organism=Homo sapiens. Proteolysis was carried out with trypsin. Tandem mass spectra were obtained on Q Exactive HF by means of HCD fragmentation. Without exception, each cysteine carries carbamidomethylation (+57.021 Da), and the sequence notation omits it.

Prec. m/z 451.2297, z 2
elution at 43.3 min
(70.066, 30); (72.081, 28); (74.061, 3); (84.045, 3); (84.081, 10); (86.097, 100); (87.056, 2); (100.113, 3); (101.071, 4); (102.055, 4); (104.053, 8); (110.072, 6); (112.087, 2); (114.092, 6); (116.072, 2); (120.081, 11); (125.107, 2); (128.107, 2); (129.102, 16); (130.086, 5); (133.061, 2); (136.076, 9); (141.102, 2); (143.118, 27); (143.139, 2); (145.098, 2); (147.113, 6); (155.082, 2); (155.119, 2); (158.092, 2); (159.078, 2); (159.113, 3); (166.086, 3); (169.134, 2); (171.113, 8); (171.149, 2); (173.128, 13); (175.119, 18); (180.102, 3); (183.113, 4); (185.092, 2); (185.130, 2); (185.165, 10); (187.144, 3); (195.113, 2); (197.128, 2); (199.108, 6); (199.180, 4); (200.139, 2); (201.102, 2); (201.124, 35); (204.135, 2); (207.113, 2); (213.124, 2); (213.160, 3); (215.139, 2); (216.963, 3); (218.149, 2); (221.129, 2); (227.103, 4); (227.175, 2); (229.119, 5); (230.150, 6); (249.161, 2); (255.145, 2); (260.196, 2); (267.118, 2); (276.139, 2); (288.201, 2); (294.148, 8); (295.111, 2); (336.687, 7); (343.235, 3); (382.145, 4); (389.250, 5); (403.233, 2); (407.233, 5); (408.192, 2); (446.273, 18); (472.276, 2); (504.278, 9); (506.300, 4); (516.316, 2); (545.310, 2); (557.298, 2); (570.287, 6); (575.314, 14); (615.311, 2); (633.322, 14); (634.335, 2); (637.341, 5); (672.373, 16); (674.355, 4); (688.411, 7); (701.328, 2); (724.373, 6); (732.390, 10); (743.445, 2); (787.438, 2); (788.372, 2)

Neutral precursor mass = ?
The m/z less the proton mass (1.00728), all multiplied by 2, is 900.445 Da.

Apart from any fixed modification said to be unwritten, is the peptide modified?
Yes. Modification list: oxidation on M6.

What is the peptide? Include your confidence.
LSMYLM[+15.9949]K [99%]

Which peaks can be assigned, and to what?
86.097 immonium L/I | 201.124 b2+ | 129.102 y1-H2O+ | 173.128 a2+ | 84.081 immonium K-NH3 | 136.076 immonium Y | 104.053 immonium M | 294.148 y2+ | 147.113 y1+ | 230.150 y2-CH4SO+ | 724.373 y6-CH4SO+ | 637.341 y5-CH4SO+ | 130.086 y1-NH3+ | 407.233 y3+ | 506.300 y4-CH4SO+ | 183.113 b2-H2O+ | 382.145 int SMY | 343.235 y3-CH4SO+ | 788.372 y6+ | 276.139 y2-H2O+
Apparently also in the isolation window: GLVEDTLR [z=2] - 171.113 b2+ | 175.119 y1+ | 288.201 y2+ | 389.250 y3+ | 504.278 y4+ | 633.322 y5+ | 732.390 y6+